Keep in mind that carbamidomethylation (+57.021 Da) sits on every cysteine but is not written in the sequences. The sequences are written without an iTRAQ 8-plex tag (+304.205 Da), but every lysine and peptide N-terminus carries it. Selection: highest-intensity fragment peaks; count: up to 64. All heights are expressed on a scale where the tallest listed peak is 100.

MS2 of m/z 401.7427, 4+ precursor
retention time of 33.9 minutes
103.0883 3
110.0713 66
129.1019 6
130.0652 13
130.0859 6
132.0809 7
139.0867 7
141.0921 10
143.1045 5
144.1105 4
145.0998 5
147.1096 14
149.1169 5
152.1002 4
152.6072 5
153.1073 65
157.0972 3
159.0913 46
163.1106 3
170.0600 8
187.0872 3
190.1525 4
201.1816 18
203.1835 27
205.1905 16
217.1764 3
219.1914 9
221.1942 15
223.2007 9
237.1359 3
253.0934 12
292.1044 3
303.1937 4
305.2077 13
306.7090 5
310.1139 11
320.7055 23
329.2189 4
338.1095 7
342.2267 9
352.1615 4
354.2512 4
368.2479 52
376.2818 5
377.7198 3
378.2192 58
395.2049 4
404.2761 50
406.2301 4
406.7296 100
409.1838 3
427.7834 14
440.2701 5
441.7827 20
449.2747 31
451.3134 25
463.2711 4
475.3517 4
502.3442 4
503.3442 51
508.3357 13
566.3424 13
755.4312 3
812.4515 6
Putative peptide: VVHDGILDK
Reliability: 99%
Could also be: none
Modifications: only the fixed ones
Calculated monoisotopic mass: 1602.9555 Da
Backbone bonds with an ion: 8 of 8
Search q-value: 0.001
Precursor neutral mass: 1602.942 Da
Order not shown by the fragments: none
Labelled peaks:
* 406.7296 = b5 2+
* 110.0713 = Imm-H
* 378.2192 = b4 2+
* 503.3442 = b2
* 404.2761 = b1
* 451.3134 = y1
* 320.7055 = b3 2+
* 566.3424 = y2
* 253.0934 = HD internal
* 310.1139 = HDG internal
* 812.4515 = b5
* 376.2818 = a1
* 352.1615 = VHD internal
* 463.2711 = b6 2+
* 475.3517 = a2
* 755.4312 = b4

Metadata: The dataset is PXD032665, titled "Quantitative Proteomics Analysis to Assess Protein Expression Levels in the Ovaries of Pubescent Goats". The sample comes from Capra hircus. The sample: strain: Anhui white goat; material: ovary; itraq mix: prepubertal and pubertal ovaries. The enzyme used for digestion was trypsin. Acquisition was done on Q Exactive HF.